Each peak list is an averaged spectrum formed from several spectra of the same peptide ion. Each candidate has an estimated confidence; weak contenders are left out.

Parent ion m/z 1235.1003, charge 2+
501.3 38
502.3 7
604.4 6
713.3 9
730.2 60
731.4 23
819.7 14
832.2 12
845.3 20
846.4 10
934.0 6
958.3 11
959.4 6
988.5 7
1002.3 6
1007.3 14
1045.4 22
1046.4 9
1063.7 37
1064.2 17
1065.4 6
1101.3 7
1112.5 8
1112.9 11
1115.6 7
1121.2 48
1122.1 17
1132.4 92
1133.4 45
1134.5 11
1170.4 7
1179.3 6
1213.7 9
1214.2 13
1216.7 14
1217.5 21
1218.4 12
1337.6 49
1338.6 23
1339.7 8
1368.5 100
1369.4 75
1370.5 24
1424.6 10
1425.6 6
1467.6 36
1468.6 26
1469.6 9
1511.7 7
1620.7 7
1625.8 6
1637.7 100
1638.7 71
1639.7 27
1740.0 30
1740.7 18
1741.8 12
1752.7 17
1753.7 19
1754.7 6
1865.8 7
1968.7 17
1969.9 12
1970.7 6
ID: LDDLFIDGLVHVSSLDNDYYR [99%]
Mods: none | Formula: C111H165N27O37 | Calculated monoisotopic mass: 2468.1860 Da | Cleavages seen: 13 of 20 | From protein: Ribonuclease R (rnr, P21499) | Location: 663-683 | Taxon: Escherichia coli | Residues the ladder does not order: L1-D2, L4-F5, G8-L9, H11-V12, N17-D18, Y19-R21
Fragment ions: 501.3 y3, 502.3 y3 isotope, 604.4 b5, 713.3 y5-NH3 or b13^2+, 730.2 y5, 832.2 b7, 845.3 y6, 846.4 y6 isotope, 958.3 y7, 959.4 y7 isotope, 1002.3 b9, 1045.4 y8, 1046.4 y8 isotope, 1063.7 y18^2+, 1121.2 y19^2+, 1132.4 y9, 1133.4 y9 isotope, 1337.6 b12, 1338.6 b12 isotope, 1368.5 y11, 1369.4 y11 isotope, 1424.6 b13, 1425.6 b13 isotope, 1467.6 y12, 1468.6 y12 isotope, 1511.7 b14, 1620.7 y14-NH3, 1637.7 y14, 1638.7 y14 isotope, 1740.0 b16, 1752.7 y15, 1753.7 y15 isotope, 1865.8 y16

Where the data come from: The sample was taken from Escherichia coli. MS2 fragmentation method: CID. Fragments were measured at unit resolution, so match them within 0.5 m/z.